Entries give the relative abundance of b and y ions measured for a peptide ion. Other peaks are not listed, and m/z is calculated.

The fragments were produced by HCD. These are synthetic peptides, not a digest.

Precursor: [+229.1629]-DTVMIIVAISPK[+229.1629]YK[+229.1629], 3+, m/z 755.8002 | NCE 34
345.197 [0.24] <b1>;
376.276 [0.27] <y1>;
446.245 [0.16] <b2>;
497.328 [1.00] <y4^2>;
539.339 [0.15] <y2>;
540.845 [0.92] <y5^2>;
545.313 [0.27] <b3>;
597.387 [0.31] <y6^2>;
632.905 [0.32] <y7^2>;
676.354 [0.58] <b4>;
682.439 [0.28] <y8^2>;
738.981 [0.31] <y9^2>;
789.438 [0.88] <b5>;
795.523 [0.13] <y10^2>;
861.044 [0.14] <y11^2>;
864.031 [0.09] <b12^2>;
896.597 [0.06] <y3>;
902.522 [0.59] <b6>;
910.578 [0.08] <y12^2>;
945.562 [0.07] <b13^2>;
961.102 [0.07] <y13^2>;
993.650 [0.60] <y4>;
1001.590 [0.26] <b7>;
1072.627 [0.32] <b8>;
1080.682 [0.53] <y5>;
1185.711 [0.08] <b9>;
1193.766 [0.12] <y6>;
1264.803 [0.12] <y7>;
1272.744 [0.06] <b10>;
1363.871 [0.04] <y8>

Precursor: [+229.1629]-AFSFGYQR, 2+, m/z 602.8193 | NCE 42
175.119 [1.00] <y1>;
301.207 [0.57] <b1>;
303.178 [0.10] <y2>;
379.185 [0.02] <y6^2>;
448.276 [0.36] <b2>;
466.241 [0.06] <y3>;
523.262 [0.12] <y4>;
535.308 [0.65] <b3>;
670.331 [0.08] <y5>;
682.376 [0.27] <b4>;
739.398 [0.77] <b5>;
757.363 [0.13] <y6>;
902.461 [0.08] <b6>;
904.431 [0.14] <y7>

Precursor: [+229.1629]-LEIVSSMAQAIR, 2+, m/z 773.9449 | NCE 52
175.119 [0.64] <y1>;
288.203 [0.08] <y2>;
343.254 [0.54] <b1>;
345.192 [0.33] <y6^2>;
359.240 [0.06] <y3>;
472.297 [1.00] <b2>;
487.299 [0.03] <y4>;
558.336 [0.04] <y5>;
585.381 [0.46] <b3>;
684.449 [0.17] <b4>;
689.376 [0.02] <y6>;
771.481 [0.12] <b5>;
776.408 [0.01] <y7>;
858.513 [0.09] <b6>;
863.440 [0.01] <y8>;
989.554 [0.01] <b7>;
1075.593 [0.01] <y10>

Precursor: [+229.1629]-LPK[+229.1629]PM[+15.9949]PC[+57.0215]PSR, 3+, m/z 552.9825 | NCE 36
175.119 [0.46] <y1>;
308.647 [0.02] <y5^2>;
343.254 [1.00] <b1>;
359.204 [0.15] <y3>;
399.286 [0.77] <b3^2>;
430.691 [0.02] <y7^2>;
440.307 [0.02] <b2>;
447.812 [0.04] <b4^2>;
519.234 [0.02] <y4>;
521.330 [0.27] <b5^2>;
616.287 [0.37] <y5>;
649.872 [0.15] <b7^2>;
657.847 [0.60] <y9^2>;
741.914 [0.08] <b9^2>;
797.565 [0.06] <b3>;
860.375 [0.13] <y7>

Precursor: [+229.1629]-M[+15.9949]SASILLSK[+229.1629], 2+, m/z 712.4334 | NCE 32
376.276 [0.64] <y1>;
377.206 [0.45] <b1>;
445.300 [0.01] <y6^2>;
463.308 [1.00] <y2>;
464.238 [0.16] <b2>;
535.275 [0.20] <b3>;
576.392 [0.67] <y3>;
622.307 [0.20] <b4>;
689.476 [0.76] <y4>;
735.391 [0.24] <b5>;
802.560 [0.20] <y5>;
848.475 [0.20] <b6>;
889.592 [0.31] <y6>;
960.629 [0.31] <y7>;
961.559 [0.17] <b7>;
1047.661 [0.37] <y8>

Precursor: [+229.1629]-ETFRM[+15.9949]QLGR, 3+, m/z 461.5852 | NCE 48
175.119 [0.88] <y1>;
232.140 [0.47] <y2>;
345.224 [0.43] <y3>;
359.213 [0.85] <b1>;
382.219 [0.33] <b4^2>;
460.260 [1.00] <b2>;
473.283 [0.33] <y4>;
607.329 [0.30] <b3>